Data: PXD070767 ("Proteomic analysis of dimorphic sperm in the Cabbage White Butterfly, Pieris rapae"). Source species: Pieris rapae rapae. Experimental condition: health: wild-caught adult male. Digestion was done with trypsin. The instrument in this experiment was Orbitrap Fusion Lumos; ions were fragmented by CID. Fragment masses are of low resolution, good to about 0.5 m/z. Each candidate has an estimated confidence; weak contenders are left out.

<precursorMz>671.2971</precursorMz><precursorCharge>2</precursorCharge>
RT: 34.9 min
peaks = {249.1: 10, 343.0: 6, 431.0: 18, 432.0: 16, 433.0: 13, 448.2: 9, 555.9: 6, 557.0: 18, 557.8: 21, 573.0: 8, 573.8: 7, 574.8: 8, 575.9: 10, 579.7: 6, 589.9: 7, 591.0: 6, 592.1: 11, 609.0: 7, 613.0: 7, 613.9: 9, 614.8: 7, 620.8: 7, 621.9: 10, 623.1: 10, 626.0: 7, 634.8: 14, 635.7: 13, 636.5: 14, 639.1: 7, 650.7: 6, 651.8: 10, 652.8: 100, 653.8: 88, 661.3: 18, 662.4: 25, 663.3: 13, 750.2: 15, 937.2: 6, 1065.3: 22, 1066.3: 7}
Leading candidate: YIEN(deam)ASSQTGDR
Match confidence: 95%
PTMs: deamidation on N4
Molecular formula: C54H84N16O24
Mass error: -3.6 ppm
Residues the ladder does not order: E3-A5, S6-Q8, T9-R12
Matched peaks: [(448.2, "y4"), (750.2, "y7"), (1065.3, "y10"), (589.9, "y11 2+"), (592.1, "b5"), (431.0, "y4-NH3"), (661.3, "b6-H2O"), (249.1, "a2"), (662.4, "prec-H2O 2+"), (1066.3, "y10 isotope")]